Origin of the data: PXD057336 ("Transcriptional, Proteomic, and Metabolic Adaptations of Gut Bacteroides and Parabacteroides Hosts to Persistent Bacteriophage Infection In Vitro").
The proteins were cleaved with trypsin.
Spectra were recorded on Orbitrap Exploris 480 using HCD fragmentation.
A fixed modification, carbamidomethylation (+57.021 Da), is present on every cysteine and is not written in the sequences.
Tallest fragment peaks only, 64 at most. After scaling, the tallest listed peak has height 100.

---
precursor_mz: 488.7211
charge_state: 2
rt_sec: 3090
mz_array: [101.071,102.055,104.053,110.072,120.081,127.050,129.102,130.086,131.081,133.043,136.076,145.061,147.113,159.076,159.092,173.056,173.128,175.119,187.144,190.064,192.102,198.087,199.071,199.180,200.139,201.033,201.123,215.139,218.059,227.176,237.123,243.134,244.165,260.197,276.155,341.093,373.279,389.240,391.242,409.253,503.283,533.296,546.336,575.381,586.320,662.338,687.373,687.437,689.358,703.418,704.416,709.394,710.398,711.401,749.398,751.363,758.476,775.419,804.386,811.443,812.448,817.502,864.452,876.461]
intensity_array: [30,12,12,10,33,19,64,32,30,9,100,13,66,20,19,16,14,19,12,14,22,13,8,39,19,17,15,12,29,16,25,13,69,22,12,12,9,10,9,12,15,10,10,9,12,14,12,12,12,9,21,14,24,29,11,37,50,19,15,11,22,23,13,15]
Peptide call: GDDWNEIK
Certainty: confident
Runners-up: none in contention
Elemental formula: C42H61N11O16
Calculated monoisotopic mass: 975.4298 Da
Bond coverage: 6 of 7
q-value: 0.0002
Precursor neutral mass: 975.428 Da
Order taken from the database: G1-D2
Annotated peaks: 147.11 (y1 +K) | 260.20 (y2 +I) | 389.24 (y3 +E) | 503.28 (y4 +N) | 689.36 (y5 +W) | 804.39 (y6 +D) | 173.06 (b2 +GD) | 129.10 (y1-H2O) | 130.09 (y1-NH3) | 145.06 (a2) | 102.06 (immonium E) | 159.09 (immonium W)